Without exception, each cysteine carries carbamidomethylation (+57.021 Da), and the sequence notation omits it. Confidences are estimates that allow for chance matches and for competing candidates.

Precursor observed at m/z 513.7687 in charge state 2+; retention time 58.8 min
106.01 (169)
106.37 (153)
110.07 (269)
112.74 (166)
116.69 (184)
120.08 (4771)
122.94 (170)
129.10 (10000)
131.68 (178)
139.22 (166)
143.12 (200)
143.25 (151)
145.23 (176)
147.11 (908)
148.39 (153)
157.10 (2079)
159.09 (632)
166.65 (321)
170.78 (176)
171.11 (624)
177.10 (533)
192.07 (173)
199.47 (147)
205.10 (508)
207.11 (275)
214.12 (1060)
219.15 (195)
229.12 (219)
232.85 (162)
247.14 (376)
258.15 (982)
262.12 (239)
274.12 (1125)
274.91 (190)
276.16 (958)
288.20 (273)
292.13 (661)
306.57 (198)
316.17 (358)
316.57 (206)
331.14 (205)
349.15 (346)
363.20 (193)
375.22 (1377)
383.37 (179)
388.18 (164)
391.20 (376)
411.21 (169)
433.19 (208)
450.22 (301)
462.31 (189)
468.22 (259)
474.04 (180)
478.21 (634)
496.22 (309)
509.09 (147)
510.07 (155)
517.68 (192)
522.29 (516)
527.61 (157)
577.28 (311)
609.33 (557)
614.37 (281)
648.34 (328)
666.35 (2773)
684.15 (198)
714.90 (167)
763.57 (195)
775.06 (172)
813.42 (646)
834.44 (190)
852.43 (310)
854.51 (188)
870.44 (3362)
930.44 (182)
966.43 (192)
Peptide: [Carbamyl]-IGFGSFVEK - 0.80 / [Carbamyl]-LGFGSFVEK - 0.20
I/L variants: identical fragment masses.
Annotated peaks for the leading candidate: 120.08 (F immonium) | 129.10 (a(1)) | 147.11 (y(1)) | 157.10 (b(1)) | 177.10 (internal GF-CO) | 205.10 (internal GF) | 214.12 (b(2)) | 219.15 (internal FV-CO) | 229.12 (internal VE) | 247.14 (internal FV) | 258.15 (y(2)-H2O) | 262.12 (internal GFG) | 274.12 (internal FGS-H2O) | 276.16 (y(2)) | 292.13 (internal FGS) | 349.15 (internal GFGS) | 375.22 (y(3)) | 391.20 (internal GSFV) | 522.29 (y(4)) | 609.33 (y(5)) | 648.34 (y(6)-H2O) | 666.35 (y(6)) | 813.42 (y(7)) | 852.43 (y(8)-H2O) | 870.44 (y(8))

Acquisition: The sample material stems from Homo sapiens. Enzymatic digestion was performed using trypsin. Fragmentation by HCD.